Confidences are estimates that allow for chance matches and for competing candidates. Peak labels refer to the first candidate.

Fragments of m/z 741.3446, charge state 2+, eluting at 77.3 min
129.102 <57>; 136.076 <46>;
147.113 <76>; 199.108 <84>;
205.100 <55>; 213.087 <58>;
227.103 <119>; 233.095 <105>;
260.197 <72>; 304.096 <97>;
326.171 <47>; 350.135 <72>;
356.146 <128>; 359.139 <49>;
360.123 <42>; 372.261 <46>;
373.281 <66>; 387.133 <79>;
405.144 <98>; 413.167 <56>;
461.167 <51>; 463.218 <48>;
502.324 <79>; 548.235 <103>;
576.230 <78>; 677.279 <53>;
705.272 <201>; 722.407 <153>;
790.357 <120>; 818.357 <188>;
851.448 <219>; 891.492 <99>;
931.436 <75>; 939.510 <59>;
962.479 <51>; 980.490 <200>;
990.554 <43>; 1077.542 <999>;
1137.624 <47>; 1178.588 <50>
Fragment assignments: y1 +K 147.11, y2 +L 260.20, y3 +L 373.28, y4 +E 502.32, y6 +GY 722.41, y7 +E 851.45, y8 +E 980.49, y9 +P 1077.54, y10 +T 1178.59, b3 +GDM 304.10, b4 +T 405.14, y1-H2O 129.10, y8-H2O 962.48, b4-H2O 387.13, int. TP 199.11, int. MT-CO 205.10, int. PE 227.10, int. MT 233.10, int. EGY 350.14, int. PEE 356.15, int. PEEG 413.17, int. GYEL 463.22, int. PEEGY 576.23, int. PEEGYE 705.27, Y immonium 136.08
Assignment: GDMTPEEGYELLK
Estimated confidence: 0.99
Mods: none
Explained intensity: 75%
Backbone bonds with an ion: 9 of 12
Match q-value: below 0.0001
Order not fixed by the main ion series: G1-M3, G8-Y9

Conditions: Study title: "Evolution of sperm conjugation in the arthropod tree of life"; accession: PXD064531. The sample: organism: Cuerna striata; material: spermatostyles (pooled from several males); extract: SDS-PAGE gel slice, in-gel tryptic digest; fraction: gel slice 4. Cleavage enzyme: trypsin. Instrument | Orbitrap Fusion Lumos.